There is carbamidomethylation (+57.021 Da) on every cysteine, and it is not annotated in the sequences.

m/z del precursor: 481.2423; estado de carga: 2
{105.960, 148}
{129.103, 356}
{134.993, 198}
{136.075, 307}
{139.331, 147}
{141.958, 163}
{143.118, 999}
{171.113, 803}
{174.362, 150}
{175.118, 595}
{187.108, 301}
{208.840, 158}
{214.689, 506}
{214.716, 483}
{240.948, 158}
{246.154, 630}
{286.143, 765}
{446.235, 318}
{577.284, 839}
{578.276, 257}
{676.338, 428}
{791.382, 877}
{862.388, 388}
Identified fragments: {"a2": 143.118, "b2": 171.113, "y1": 175.118, "y2": 246.154, "b3": 286.143, "y4": 446.235, "y5": 577.284, "y6": 676.338, "y7": 791.382}
Match: VADVMAEAR
Confidence in the match: 0.99
Other contenders: n/a
PTMs: none
Molecular formula: C39H68N12O14S
Theoretical neutral mass: 960.4699 Da
Mass error: +0.2 ppm
Explained intensity: 63%
Bonds covered: 6 of 8
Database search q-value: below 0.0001
Observed mass: 960.470 Da

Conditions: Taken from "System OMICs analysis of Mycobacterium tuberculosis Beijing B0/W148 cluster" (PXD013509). Sampled organism(s): Mycobacterium tuberculosis. Recorded for this sample: material: cells; medium: Middlebrook 7H9 with OADC; extract: whole-cell lysate, in-gel trypsin digest. The protein sample was treated with trypsin for digestion. Note that the instrument was Q Exactive.